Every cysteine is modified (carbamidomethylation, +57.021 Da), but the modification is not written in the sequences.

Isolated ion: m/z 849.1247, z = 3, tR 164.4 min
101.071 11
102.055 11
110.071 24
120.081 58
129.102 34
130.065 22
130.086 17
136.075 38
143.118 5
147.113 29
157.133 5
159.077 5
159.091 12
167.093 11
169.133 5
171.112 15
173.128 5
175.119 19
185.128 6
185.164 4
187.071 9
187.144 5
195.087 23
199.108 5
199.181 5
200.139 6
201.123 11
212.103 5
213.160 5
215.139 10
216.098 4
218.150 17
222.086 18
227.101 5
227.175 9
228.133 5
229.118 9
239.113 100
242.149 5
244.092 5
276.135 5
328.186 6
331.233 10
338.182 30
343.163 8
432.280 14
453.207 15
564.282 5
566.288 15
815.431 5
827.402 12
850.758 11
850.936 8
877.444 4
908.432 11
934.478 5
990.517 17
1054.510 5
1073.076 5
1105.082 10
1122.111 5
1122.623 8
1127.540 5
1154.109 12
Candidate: THVDILNDFTLDVM[+15.9949]KELITLAK
ID confidence: 0.90
PTMs: oxidation on M14
Calculated monoisotopic mass: 2544.3509 Da
Mass error: +0.5 ppm
Backbone bonds with an ion: 9 of 21
Species: Homo sapiens
Assigned peaks:
102.055  imm(E)
110.071  imm(H)
120.081  imm(F)
129.102  y1-18
130.086  y1-17
147.113  y1
157.133  int(LA-28)
185.128  int(LA)
187.144  int(TL-28)
199.181  int(IL-28)
200.139  y2-18
201.123  y2-17
215.139  int(TL)
218.150  y2
227.175  int(IL)
228.133  int(LN)
229.118  int(DI)
239.113  b2
276.135  int(M[+15.9949]K)
328.186  int(VDI)
331.233  y3
338.182  b3
343.163  int(LND)
432.280  y4
453.207  b4
566.288  b5
908.432  b8
1154.109  y20(2+)

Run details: Source species: Homo sapiens. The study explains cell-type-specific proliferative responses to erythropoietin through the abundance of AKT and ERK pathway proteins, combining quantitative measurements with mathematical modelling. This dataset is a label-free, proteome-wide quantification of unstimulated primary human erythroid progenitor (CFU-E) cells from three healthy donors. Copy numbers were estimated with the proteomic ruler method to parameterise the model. The peptides result from digestion with trypsin. These are HCD spectra.